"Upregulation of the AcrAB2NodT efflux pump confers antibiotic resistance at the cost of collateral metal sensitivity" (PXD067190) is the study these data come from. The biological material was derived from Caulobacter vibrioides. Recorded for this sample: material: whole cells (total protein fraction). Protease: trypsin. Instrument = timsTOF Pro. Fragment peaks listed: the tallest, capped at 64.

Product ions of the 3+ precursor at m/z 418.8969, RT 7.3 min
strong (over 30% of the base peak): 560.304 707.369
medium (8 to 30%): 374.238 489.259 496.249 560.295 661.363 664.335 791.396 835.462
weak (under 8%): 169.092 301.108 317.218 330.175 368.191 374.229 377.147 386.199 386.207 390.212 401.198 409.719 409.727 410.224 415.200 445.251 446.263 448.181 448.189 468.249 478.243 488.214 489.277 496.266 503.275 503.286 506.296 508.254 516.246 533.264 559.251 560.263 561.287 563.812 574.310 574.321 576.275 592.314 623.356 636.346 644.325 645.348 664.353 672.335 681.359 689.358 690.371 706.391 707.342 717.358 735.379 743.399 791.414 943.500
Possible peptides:
1) QDLRPAAGPTTK: 0.99
Mass error: -3.1 ppm
Share of listed intensity explained: 16%
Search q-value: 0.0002
From protein: PQQ enzyme repeat family protein (CC_1653, Q9A7R7)
Residues: 154-165
Labelled peaks: b4-17 496.25, b6-17 664.34, y7 645.35, b8-18 791.41, y10^2 506.30, y6 574.32, b7-17 735.38, y4 446.26, y11^2 563.81, b5-18 592.31, b7-17^2 368.19, b6 681.36, y5 503.29
Further peaks fit a co-eluting peptide: KFADGGLK (2+), giving y3 317.22, y4 374.24, y6 560.30, b6 576.28, b7 689.36, y7 707.37